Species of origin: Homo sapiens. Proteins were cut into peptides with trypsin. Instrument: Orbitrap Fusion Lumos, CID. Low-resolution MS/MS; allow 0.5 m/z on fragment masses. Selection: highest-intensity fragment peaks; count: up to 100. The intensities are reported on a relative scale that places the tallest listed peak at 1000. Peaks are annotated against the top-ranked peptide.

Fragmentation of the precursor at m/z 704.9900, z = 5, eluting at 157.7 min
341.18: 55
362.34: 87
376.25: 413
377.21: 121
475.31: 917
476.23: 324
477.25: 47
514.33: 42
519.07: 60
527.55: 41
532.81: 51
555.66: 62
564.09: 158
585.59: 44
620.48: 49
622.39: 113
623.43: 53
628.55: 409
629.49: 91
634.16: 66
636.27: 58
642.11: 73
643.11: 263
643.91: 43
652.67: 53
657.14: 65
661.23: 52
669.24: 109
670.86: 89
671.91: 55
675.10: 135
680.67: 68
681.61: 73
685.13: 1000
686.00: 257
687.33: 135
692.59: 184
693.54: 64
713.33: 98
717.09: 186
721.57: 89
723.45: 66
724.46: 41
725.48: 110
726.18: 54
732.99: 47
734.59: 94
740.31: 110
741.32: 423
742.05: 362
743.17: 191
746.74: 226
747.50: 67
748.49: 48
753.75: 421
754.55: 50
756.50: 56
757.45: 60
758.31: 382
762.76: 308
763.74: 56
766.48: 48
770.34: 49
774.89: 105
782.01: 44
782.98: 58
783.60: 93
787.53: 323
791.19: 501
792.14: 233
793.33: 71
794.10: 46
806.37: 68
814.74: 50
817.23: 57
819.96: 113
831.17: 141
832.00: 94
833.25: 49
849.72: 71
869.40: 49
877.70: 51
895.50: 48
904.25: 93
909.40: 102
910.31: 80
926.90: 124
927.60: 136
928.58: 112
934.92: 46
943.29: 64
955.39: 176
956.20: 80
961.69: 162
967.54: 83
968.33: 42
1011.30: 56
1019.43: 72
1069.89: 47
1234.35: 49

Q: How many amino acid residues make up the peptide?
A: The peptide is 28 residues long.

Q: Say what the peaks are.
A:
ion	m/z
y1	376.25
y2	475.31
y3	622.39
y4	723.45
y4(2+)	362.34
y9(2+)	643.11
y10(2+)	692.59
b3	341.18
b8(2+)	564.09
b9(2+)	628.55
b10(2+)	685.13
b12(2+)	791.19
b15(2+)	926.90
b16(2+)	955.39
b21(2+)	1234.35
b11(2+) or a7	741.32
y1 isotope	377.21
y2 isotope	476.23
y3 isotope	623.43
y4 isotope	724.46

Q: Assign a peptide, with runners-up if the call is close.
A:
  NIILEEGK(+229.16)EILVGDVGQTVDDPYATFVK(+229.16) (prob. 0.99)

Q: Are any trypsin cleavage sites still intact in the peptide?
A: Cleavage was missed after K8, for a total of 1.

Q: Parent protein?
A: Cofilin-1 (CFL1, P23528), residues 46 to 73.